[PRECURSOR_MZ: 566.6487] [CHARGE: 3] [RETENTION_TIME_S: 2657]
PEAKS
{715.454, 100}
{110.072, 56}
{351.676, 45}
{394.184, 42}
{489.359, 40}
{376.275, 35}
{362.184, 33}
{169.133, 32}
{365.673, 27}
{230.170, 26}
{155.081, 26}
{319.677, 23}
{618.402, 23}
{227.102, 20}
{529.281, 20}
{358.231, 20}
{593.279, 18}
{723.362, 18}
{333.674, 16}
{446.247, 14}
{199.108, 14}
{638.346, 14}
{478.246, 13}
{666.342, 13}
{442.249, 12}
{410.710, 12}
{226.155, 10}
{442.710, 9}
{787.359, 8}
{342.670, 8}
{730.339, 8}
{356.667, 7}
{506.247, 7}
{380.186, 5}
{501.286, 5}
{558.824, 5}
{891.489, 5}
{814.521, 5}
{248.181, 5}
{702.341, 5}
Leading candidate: [TMT6plex]-M[Oxidation]ESHGPVPEIK[TMT6plex]
Confidence: 99%
Alternatives: -
Mods: a TMT 6/10/11-plex tag on the N-terminus, oxidation on M1 and a TMT 6/10/11-plex tag on K11; Chemical formula: C69[13C]8H126N16[15N]2O22S; Precursor error: +1.1 ppm; Share of listed intensity explained: 70%; Bond coverage: 9 of 10; Protein match: Hydroxysteroid dehydrogenase-like protein 2 (HSDL2, G1TCE9); Protein positions: 285-295; Protein's organism: Oryctolagus cuniculus; Precursor neutral mass: 1696.924 Da
Identified fragments:
ion	m/z
H immonium	110.07
int GP	155.08
int PE-CO	199.11
int PE	227.10
tag ion	230.17
b4-H2O++	356.67
y4++	358.23
b4++	365.67
y1	376.28
b5++	394.18
b2-CH4SO	442.25
b6++	442.71
y2	489.36
b2	506.25
b3-CH4SO	529.28
b3	593.28
y3	618.40
b4-CH4SO	666.34
a4	702.34
y4	715.45
b5-CH4SO	723.36
b4	730.34
b5	787.36
y5	814.52

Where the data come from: The sample is from Oryctolagus cuniculus. The sample: strain: New Zealand White; material: left ventricular myocardium; tmt channels: daunorubicin-treated and saline control, 3 animals each. Digestion: trypsin. Data were collected with HCD fragmentation on Q Exactive.